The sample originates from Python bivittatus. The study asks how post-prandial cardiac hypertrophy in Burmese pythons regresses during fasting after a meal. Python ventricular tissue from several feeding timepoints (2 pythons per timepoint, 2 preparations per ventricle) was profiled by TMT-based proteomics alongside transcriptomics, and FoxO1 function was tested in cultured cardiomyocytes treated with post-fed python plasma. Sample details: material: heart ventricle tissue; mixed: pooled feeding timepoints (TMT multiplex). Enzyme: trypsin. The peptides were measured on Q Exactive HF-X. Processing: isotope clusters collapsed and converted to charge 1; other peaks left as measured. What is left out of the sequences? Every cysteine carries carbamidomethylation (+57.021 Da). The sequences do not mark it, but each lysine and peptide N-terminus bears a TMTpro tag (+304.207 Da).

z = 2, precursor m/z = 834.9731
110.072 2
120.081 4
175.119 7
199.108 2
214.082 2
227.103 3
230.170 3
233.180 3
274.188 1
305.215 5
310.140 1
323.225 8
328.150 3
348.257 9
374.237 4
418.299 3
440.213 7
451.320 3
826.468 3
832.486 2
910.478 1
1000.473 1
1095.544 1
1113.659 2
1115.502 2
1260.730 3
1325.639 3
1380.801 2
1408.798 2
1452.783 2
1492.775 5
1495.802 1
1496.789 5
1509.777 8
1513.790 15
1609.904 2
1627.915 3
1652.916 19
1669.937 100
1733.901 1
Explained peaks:
120.081: imm. F
175.119: y1
305.215: tag ion
418.299: b1
826.468: prec-NH3²⁺
832.486: b4
1095.544: y9
1113.659: b7
1260.730: b8
Candidate sequences:
- LREELPAFFSR (high, 90%)
Formula: C71[13C]7H122N18[15N]2O20 | Mass error: -0.2 ppm | Intensity explained: 12% | Bonds covered: 6 of 10 | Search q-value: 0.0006 | Measured neutral mass: 1667.932 Da | Residues the ladder does not order: L5-A7, F9-S10